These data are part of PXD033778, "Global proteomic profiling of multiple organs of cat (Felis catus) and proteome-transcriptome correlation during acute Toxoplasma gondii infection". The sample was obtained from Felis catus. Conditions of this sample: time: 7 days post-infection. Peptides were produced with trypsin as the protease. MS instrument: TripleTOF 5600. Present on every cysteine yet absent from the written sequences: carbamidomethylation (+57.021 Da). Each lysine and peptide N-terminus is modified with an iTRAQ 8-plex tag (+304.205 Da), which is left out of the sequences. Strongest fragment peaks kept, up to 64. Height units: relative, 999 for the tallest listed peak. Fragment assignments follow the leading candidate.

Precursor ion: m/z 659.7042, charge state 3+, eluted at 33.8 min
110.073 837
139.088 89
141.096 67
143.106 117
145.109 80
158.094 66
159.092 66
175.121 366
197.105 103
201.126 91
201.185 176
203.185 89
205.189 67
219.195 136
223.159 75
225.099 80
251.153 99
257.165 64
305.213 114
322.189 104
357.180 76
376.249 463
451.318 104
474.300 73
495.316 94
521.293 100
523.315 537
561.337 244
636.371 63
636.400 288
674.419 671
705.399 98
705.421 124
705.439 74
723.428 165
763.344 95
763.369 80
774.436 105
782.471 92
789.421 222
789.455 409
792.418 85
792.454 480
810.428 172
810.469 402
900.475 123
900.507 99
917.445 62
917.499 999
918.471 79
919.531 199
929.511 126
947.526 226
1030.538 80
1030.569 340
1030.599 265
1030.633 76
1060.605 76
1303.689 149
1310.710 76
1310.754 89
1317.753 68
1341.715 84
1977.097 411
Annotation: y1 175.121 | y4 474.300 | y5 561.337 | y6 674.419 | y7 789.455 | y8 917.499 | y9 1030.599 | y12 1341.715 | b1 376.249 | b2 523.315 | b3 636.400 | b4 723.428 | b5 810.469 | b6 947.526 | b7 1060.605 | b9 1303.689 | y1-NH3 158.094 | y2-NH3 257.165 | y8-NH3 900.475 | y14-H2O++ 792.418 | b4-H2O 705.421 | b5-H2O 792.454 | b6-H2O 929.511 | a2 495.316 | a5 782.471 | a6 919.531 | p 1977.097 | int SH 225.099 | H immonium 110.073 | cleaved tag 305.213
Best match: AFLSSHLQDLSTVVR
Est. probability: 0.99
Competing matches: -
Chemical formula: C81[13C]7H145N24[15N]O26
Calculated mass: 1976.0998 Da
Precursor error: -4.6 ppm
Intensity explained: 70%
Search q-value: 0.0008
From protein: Collagen type XV alpha 1 chain (COL15A1, A0ABI7WW93)
Location: 1270-1284
Taxon: Felis catus
Measured neutral mass: 1976.091 Da